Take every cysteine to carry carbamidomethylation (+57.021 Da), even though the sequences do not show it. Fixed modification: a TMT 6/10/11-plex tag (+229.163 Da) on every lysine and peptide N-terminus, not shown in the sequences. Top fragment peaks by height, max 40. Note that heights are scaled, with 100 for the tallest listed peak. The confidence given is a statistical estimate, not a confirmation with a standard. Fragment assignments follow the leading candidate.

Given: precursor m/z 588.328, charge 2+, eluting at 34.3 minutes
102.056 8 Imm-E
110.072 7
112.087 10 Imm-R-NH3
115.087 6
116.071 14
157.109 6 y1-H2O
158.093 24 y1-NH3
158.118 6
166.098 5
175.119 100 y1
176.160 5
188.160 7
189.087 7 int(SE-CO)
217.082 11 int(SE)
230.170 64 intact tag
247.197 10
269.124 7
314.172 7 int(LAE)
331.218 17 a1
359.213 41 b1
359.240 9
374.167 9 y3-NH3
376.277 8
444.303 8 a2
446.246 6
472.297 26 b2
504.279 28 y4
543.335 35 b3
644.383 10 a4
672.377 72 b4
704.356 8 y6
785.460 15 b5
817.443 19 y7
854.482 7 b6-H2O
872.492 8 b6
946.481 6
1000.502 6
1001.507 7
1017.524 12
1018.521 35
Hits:
#1 ELAEISER	high
Modified residues: only the fixed ones; Matched intensity: 78%; Bond coverage: 7 of 7; Precursor neutral mass: 1174.641 Da; Stretches of unproven order: none

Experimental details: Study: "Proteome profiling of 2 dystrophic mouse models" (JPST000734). Species of origin: Mus musculus. Conditions of this sample: strain: C57BL/6 background; material: tibialis anterior muscle; health: mixed: healthy and Duchenne muscular dystrophy models; time: 16 weeks of age; multiplexed genotypes: wild type, mdx, mdx52 (3 mice each); fraction: IEF fraction 31. The enzyme used for digestion was trypsin. Acquisition: HCD on Q Exactive.